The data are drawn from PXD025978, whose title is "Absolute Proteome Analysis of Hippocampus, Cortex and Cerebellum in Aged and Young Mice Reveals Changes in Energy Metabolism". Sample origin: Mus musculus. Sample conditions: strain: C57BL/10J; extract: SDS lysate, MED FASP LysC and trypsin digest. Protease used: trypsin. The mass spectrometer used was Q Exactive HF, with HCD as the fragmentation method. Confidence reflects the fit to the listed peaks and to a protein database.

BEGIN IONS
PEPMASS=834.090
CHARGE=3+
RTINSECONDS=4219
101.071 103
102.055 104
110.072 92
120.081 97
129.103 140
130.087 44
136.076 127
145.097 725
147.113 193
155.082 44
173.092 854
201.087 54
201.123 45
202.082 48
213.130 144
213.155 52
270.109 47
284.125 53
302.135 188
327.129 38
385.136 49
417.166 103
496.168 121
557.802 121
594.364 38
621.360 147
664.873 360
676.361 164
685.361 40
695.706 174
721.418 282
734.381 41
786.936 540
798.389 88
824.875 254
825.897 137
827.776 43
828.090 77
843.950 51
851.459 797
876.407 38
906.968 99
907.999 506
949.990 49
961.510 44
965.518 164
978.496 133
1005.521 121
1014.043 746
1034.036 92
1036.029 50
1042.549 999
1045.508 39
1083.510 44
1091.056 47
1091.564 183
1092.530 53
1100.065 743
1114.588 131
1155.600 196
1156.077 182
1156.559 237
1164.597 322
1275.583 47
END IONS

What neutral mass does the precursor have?
By the relation M = (m/z − 1.00728) × 3, M is 2499.248 Da.

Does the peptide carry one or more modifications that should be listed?
No, none to report.

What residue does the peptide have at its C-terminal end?
That is lysine (K).

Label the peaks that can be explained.
147.113  y1+
621.360  y11++
664.873  y12++
721.418  y13++
786.936  y14++
851.459  y15++
907.999  y16++
965.518  y17++
1014.043  y18++
1042.549  y19++
1100.065  y20++
1164.597  y21++
173.092  b2+
302.135  b3+
417.166  b4+
129.103  y1-H2O+
130.087  y1-NH3+
1005.521  y18-NH3++
1034.036  y19-NH3++
1091.056  y20-H2O++
1091.564  y20-NH3++
1155.600  y21-H2O++
1156.077  y21-NH3++
155.082  b2-H2O+
284.125  b3-H2O+
145.097  a2+
828.090  precursor-H2O+++
201.087  int. AE
201.123  int. LS
270.109  int. DGP
385.136  int. DGPD
101.071  imm Q
102.055  imm E

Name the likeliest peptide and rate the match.
TAEDGPDLEMLSGQERVALANRK (99%)

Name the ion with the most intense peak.
m/z 1042.549 represents y19++, namely the last 19 residues (GPDLEMLSGQERVALANRK), charge 2+.

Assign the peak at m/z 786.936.
The peak at m/z 786.936 is y14++: the last 14 residues (MLSGQERVALANRK), charge 2+.

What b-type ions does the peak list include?
b2, b3 and b4.